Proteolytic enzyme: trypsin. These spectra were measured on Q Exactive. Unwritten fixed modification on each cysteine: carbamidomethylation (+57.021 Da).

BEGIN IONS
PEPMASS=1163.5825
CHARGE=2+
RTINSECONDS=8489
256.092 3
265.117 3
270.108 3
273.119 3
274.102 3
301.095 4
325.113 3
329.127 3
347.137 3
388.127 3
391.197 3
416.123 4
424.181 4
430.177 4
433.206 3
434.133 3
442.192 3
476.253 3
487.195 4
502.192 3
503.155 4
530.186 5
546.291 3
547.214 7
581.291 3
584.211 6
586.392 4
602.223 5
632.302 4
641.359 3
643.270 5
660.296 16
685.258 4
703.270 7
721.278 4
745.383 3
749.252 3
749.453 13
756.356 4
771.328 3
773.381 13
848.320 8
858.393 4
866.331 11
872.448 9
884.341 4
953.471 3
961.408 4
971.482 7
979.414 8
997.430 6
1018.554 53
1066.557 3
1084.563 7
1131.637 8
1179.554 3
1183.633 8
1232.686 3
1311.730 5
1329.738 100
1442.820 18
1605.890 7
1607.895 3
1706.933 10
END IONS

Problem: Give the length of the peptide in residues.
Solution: It contains 21 residues.

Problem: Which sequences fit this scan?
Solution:
#1 DGTCSVTYLPTLPGDYNILVK, 99%

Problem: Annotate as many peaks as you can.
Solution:
m/z 586.39: y5
m/z 749.45: y6
m/z 1018.55: y9
m/z 1131.64: y10
m/z 1232.69: y11
m/z 1329.74: y12
m/z 1442.82: y13
m/z 1605.89: y14
m/z 1706.93: y15
m/z 274.10: b3
m/z 434.13: b4
m/z 721.28: b7
m/z 884.34: b8
m/z 997.43: b9
m/z 1311.73: y12-H2O
m/z 256.09: b3-H2O
m/z 416.12: b4-H2O
m/z 503.16: b5-H2O
m/z 602.22: b6-H2O
m/z 703.27: b7-H2O
m/z 866.33: b8-H2O
m/z 979.41: b9-H2O
m/z 265.12: internal TY
m/z 270.11: internal PGD
m/z 329.13: internal CSV-H2O
m/z 347.14: internal CSV
m/z 391.20: internal YNI
m/z 547.21: internal PGDYN
m/z 581.29: internal PTLPGD
m/z 660.30: internal PGDYNI

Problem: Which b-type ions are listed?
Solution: b3, b4, b7, b8 and b9.

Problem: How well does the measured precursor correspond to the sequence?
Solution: Error in ppm: -2.5 (calculated m/z 1163.5854).